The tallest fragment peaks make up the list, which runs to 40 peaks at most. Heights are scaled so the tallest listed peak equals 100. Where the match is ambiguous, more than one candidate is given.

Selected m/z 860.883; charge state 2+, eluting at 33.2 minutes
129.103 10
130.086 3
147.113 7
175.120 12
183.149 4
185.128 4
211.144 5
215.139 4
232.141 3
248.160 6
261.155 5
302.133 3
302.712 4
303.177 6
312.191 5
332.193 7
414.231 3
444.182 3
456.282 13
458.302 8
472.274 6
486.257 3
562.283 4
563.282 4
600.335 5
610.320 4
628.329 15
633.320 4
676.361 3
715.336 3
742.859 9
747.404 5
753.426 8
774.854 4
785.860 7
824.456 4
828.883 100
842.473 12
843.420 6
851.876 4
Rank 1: GDRDEGIAQAEM(ox)EQR, 0.90
Modifications: oxidation on M12 | Chemical formula: C66H109N23O29S | Share of listed intensity explained: 44% | Bonds covered: 4 of 14 | Source protein: Mitochondrial import inner membrane translocase subunit Tim21 (CELE_F56B3.11, Q9TXR7) | Position in protein: 172-186 | Stretches of unproven order: G1-D2, R3-D4, E5-E13
Fragment assignments:
175.120: y1 +R
303.177: y2 +Q
774.854: y13 2+
444.182: b4
715.336: y6-CH4SO
742.859: y13-CH4SO 2+
828.883: parent-CH4SO 2+
851.876: parent-H2O 2+

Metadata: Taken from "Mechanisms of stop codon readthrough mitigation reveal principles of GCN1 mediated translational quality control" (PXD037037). Species listed for the study: Caenorhabditis elegans and Homo sapiens. Proteins were cut into peptides with trypsin. Spectra were acquired by HCD fragmentation; the instrument was Q Exactive HF.